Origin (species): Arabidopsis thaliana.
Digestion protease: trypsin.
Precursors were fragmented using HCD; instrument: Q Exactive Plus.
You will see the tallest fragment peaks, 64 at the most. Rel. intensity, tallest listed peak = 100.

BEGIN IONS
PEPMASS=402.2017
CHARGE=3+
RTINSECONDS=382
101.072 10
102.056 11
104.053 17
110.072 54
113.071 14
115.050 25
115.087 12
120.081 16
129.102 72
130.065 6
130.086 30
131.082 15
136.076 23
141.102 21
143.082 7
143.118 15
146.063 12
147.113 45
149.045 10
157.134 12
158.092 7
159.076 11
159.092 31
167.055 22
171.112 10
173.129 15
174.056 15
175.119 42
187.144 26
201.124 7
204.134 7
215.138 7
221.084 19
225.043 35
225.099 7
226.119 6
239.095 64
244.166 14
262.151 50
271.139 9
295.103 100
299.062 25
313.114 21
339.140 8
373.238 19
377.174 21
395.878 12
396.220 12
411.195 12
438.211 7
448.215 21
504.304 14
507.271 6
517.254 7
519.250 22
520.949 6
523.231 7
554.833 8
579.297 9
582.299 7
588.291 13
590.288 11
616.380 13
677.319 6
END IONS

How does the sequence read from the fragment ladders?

The 3+ precursor at m/z 402.2017 corresponds to a neutral mass of 1203.583 Da.

y fragments, read from the C-terminus, starting with one water and one proton (19.018):
y1 175.119: +156.101 = R
y2 262.151: +87.032 = S
y3 377.174: +115.023 = D
y4 448.215: +71.041 = A
y5 519.250: +71.035 = A
y6 590.288: +71.038 = A
y7 677.319: +87.031 = S
Interval from the last y ion to the full peptide (MH+): 527.27 = a stretch that the mass alone does not identify

From these steps alone: [gap 527.27]SAAADSR.

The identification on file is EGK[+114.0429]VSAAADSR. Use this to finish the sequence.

527.27: EGK[+114.0429]V, 527.270 by calculation
Whole peptide: calculated 1203.584 Da, measured 1203.583.

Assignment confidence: very high, 99%
Peak annotations:
a1: 102.056
y1-17: 158.092
a2: 159.076
y1: 175.119
y2: 262.151
y3: 377.174
b3-18: 411.195
y4: 448.215
y5: 519.250
y6: 590.288
y7: 677.319